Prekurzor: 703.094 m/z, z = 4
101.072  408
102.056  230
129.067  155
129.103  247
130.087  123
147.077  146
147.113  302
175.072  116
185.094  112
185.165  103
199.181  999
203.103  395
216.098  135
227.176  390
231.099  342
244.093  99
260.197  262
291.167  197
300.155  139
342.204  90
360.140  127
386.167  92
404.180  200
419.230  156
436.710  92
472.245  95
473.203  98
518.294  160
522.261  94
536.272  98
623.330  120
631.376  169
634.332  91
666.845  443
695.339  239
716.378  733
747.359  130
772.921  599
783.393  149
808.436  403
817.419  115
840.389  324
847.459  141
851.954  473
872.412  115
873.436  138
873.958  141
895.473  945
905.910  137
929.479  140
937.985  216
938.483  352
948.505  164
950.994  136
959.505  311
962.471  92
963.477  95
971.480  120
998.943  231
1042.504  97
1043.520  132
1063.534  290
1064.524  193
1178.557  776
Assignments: y1 +K 147.11, y2 +L 260.20, y11 2+ 623.33, y12 2+ +S 666.85, y13 2+ +V 716.38, y14 2+ +I 772.92, y15 2+ +A 808.44, y16 2+ +S 851.95, y17 2+ +S 895.47, y18 2+ +Q 959.51, b2 +SS 175.07, b4 +QT 404.18, y1-H2O 129.10, y1-NH3 130.09, y18-NH3 2+ 950.99, b4-H2O 386.17, b5-H2O 473.20, a2 147.08, int VAE 300.16, imm(Q) 101.07, imm(E) 102.06
Suggested sequence: SSQTSGTNEQSSAIVSARDSEQVAELK
ID confidence: 90%
Close rivals: none close
Mods: none | Elemental formula: C112H189N35O49 | Intensity explained: 43% | Backbone bonds with an ion: 12 of 26 | Source protein: General vesicular transport factor p115 (USO1, O60763) | Residues: 765-791 | Organism: Homo sapiens | Precursor neutral mass: 2808.347 Da

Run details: The biological source of the sample is Homo sapiens. The sample: material: colorectal tissue, microdissected cells (FFPE); clinical group: adenoma. Proteins were subjected to digestion with trypsin. Fragmentation | HCD.